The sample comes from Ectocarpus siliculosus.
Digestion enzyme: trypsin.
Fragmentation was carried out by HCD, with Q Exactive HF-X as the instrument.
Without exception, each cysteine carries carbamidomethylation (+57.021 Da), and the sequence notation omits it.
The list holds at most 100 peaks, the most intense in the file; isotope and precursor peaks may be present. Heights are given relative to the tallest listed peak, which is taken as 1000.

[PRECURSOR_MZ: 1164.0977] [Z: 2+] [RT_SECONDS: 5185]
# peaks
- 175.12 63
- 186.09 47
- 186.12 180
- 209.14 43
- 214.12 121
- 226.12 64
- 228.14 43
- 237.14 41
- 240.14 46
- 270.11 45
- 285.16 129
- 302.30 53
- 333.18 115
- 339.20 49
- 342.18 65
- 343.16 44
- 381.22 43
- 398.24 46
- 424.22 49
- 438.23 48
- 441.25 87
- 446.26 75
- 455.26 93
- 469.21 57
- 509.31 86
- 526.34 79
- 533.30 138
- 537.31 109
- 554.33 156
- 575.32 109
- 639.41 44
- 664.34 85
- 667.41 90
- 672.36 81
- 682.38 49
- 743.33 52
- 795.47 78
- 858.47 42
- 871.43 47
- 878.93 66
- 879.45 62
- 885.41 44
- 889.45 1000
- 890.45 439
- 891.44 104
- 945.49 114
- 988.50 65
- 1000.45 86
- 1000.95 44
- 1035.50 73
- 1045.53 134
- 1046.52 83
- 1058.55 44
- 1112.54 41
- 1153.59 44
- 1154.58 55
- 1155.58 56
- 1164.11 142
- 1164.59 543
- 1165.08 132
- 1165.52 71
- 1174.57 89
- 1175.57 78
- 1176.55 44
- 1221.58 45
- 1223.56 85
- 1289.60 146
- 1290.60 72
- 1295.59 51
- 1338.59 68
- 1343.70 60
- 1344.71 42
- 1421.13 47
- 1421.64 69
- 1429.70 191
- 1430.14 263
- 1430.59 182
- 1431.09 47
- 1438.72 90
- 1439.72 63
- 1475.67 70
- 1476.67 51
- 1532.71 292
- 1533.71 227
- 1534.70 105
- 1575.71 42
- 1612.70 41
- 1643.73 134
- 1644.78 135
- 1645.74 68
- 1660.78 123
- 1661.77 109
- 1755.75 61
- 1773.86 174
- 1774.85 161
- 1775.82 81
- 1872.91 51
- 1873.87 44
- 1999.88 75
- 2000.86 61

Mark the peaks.
y3 +GEK 333.18
y4 +L 446.26
y5 +S 533.30
y6 +M 664.34
y8 +PQ 889.45
y9 +V 988.50
y10 +G 1045.53
y11 +E 1174.57
y12 +D 1289.60
y13 +W 1475.67
y14 +G 1532.71
y15 +Q 1660.78
y16 +I 1773.86
y17 +V 1872.91
b5 455.26
b6 +V 554.33
b7 +I 667.41
b8 +Q 795.47
b11 +GWD 1153.59
b14 +EGV 1438.72
y8-H2O 871.43
y15-NH3 1643.73
b5-NH3 438.23
b6-NH3 537.31
a6 526.34
a7 639.41
precursor-NH3 2+ 1155.58
int(GQ) 186.09
int(GVG) 214.12
int(PQ) 226.12
int(QV) 228.14
int(VGQ) 285.16
int(GVGQ) 342.18
int(GQVI) 398.24
y8 isotope 890.45
y11 isotope 1175.57
y12 isotope 1290.60
b14 isotope 1439.72
y13 isotope 1476.67
y14 isotope 1533.71
y15 isotope 1661.77
y16 isotope 1774.85

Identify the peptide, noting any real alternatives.
1. IGVGQVIQGWDEGVPQMSLGEK, probability 90%

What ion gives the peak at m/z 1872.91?
m/z 1872.91: y17, the last 17 residues (VIQGWDEGVPQMSLGEK), charge 1+.

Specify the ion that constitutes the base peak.
The ion y8 accounts for m/z 889.45: the last 8 residues (PQMSLGEK), charge 1+.

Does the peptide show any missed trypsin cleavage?
None.